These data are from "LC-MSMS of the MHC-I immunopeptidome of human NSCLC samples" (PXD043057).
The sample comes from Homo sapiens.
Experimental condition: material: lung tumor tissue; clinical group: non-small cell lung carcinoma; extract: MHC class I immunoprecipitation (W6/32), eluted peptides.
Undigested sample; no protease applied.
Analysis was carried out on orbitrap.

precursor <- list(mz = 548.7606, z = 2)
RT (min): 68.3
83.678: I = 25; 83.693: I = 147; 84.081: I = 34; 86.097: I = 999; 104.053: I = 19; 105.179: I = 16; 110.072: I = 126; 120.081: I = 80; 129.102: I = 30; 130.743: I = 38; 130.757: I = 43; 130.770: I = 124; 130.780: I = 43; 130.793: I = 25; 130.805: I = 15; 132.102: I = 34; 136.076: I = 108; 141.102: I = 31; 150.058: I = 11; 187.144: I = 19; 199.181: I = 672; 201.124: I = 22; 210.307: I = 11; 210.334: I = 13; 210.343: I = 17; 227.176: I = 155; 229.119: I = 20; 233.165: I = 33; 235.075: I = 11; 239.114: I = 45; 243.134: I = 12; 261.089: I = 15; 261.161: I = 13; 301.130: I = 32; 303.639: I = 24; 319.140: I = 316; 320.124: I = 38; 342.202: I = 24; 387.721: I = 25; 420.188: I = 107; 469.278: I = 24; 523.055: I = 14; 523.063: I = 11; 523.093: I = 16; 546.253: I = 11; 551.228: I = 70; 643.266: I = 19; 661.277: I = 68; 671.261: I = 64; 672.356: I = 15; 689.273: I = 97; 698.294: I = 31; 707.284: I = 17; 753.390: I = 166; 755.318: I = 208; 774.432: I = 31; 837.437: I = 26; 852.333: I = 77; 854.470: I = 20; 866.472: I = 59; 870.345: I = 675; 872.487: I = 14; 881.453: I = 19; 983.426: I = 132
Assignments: y2 319.140, y3 420.188, y4 551.228, y5 698.294, y6 755.318, y7 870.345, y8 983.426, b2 227.176, b3 342.202, y2-H2O 301.130, y7-H2O 852.333, a2 199.181, ID-CO internal 201.124, ID internal 229.119, TH internal 239.114, DGF internal 320.124, immonium L/I 86.097, immonium M 104.053, immonium H 110.072, immonium F 120.081, immonium Y 136.076
Sequence: IIDGFMTHY (99%)
Molecular formula: C51H73N11O14S; Matched intensity: 72%; Bonds covered: 7 of 8; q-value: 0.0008; From protein: Transmembrane 6 superfamily member 1 (TM6SF1, Q9BZW5); Position in protein: 87-95; Precursor neutral mass: 1095.507 Da; Stretches of unproven order: H8-Y9